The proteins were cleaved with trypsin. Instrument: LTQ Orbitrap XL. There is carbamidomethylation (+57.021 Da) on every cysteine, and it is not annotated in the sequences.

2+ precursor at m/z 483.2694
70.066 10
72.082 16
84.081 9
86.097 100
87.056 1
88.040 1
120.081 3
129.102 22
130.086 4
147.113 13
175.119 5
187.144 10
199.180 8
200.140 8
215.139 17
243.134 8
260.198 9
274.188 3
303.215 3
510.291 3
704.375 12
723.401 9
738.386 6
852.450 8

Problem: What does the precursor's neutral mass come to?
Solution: The expression (m/z − 1.00728) × 2 evaluates to 964.524 Da.

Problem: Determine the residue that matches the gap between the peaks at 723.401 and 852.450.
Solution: Measured gap 129.049 versus residue mass 129.043: a match to glutamate (E).

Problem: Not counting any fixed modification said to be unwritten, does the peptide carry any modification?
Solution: Negative.

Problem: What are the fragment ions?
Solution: {"immonium V": 72.082, "immonium K-NH3": 84.081, "immonium L/I": 86.097, "immonium N": 87.056, "y(1)-H2O": 129.102, "y(1)-NH3": 130.086, "y(1)": 147.113, "a(2)": 215.139, "b(2)": 243.134, "y(2)": 260.198, "y(4)": 510.291, "y(6)": 723.401, "y(7)": 852.450}

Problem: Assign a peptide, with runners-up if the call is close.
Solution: IENVYSLK
Match confidence: 99%